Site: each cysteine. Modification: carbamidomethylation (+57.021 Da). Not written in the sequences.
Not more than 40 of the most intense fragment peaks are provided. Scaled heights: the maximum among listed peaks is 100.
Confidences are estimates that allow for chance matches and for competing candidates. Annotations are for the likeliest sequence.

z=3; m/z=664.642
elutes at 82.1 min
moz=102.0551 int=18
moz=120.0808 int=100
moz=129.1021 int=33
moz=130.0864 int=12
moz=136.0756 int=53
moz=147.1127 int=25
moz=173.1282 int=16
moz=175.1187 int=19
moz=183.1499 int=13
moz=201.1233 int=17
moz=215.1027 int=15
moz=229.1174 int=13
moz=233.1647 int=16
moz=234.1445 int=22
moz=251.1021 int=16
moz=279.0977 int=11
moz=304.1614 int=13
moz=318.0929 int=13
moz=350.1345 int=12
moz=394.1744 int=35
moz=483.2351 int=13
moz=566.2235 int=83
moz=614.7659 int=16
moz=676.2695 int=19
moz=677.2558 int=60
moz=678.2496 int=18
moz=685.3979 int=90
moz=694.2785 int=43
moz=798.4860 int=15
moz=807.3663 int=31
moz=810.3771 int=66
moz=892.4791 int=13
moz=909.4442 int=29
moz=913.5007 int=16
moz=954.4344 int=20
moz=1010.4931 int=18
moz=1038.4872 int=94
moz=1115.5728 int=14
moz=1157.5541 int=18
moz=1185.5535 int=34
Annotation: 102.06 = Imm-E | 120.08 = Imm-F | 129.10 = y1-H2O | 130.09 = y1-NH3 | 136.08 = Imm-Y | 147.11 = y1 | 201.12 = internal EV-CO | 229.12 = internal EV | 234.14 = y2 | 394.17 = y3 | 483.24 = b3 | 566.22 = y5 | 676.27 = y6-H2O | 677.26 = y6-NH3 | 694.28 = y6 | 807.37 = y7 | 810.38 = b6 | 909.44 = b7 | 954.43 = y8 | 1010.49 = a8 | 1038.49 = b8 | 1157.55 = a9 | 1185.55 = b9
Best hit: YYRPTEVEFLQGDCSK (secure)
Mods: only the fixed ones | Calculated monoisotopic mass: 1990.9095 Da | Matched intensity: 72% | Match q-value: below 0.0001 | Protein: GDP-mannose 4,6-dehydratase (DPMN_070452, A0A9D3Z673)

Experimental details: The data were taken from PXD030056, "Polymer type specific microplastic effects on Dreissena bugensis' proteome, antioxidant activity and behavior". Origin (species): Dreissena rostriformis bugensis. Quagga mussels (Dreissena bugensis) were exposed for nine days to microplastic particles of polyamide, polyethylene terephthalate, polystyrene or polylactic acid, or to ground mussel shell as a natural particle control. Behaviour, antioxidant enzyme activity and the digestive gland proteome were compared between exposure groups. Sample details: material: digestive gland. Proteins were cut into peptides with trypsin. Source instrument: Q Exactive HF-X.